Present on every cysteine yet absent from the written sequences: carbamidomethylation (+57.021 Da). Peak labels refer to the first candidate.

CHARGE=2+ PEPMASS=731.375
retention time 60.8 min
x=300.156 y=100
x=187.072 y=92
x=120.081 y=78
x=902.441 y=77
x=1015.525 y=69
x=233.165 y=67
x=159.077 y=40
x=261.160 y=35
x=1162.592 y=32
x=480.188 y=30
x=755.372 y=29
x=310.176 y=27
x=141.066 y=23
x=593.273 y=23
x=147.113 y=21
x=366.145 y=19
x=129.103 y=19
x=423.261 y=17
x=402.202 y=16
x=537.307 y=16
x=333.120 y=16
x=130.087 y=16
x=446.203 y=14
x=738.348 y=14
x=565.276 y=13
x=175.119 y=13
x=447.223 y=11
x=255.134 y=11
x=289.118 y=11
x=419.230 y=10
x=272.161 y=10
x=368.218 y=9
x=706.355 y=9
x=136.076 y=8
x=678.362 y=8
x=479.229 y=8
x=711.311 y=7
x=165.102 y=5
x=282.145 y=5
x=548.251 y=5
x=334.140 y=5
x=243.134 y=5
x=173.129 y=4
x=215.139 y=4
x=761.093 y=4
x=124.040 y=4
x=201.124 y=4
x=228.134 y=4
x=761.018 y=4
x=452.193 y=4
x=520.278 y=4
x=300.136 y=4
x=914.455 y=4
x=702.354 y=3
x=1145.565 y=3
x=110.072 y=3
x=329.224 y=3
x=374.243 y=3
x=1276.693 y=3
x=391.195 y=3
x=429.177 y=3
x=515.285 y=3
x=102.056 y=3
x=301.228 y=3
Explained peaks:
imm. E	102.056
imm. F	120.081
y1-H2O	129.103
y1-NH3	130.087
imm. Y	136.076
y1	147.113
a2	159.077
b2	187.072
int. EL-CO	215.139
int. NL	228.134
int. LF-CO	233.165
int. EL	243.134
int. LF	261.160
a3	272.161
b3-H2O	282.145
b3	300.156
y2	310.176
int. W[Dioxidation]N	333.120
int. FW[Dioxidation]	366.145
int. LFL	374.243
int. NLY	391.195
a4	419.230
y3	423.261
int. W[Dioxidation]NL	446.203
b4	447.223
int. LFW[Dioxidation]	479.229
int. FW[Dioxidation]N	480.188
y4-NH3	520.278
y4	537.307
int. LFW[Dioxidation]N	593.273
y5-NH3	738.348
y5	755.372
y6	902.441
y7	1015.525
y8-NH3	1145.565
y8	1162.592
Interpretation: GELFLFW[Dioxidation]NLYK (prob. 0.90)
Theoretical neutral mass: 1460.7340 Da; Explained intensity: 83%; Observed mass: 1460.735 Da; Stretches of unproven order: G1-E2

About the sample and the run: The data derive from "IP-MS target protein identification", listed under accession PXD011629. Protein digestion was performed with trypsin. MS2 fragmentation method: HCD.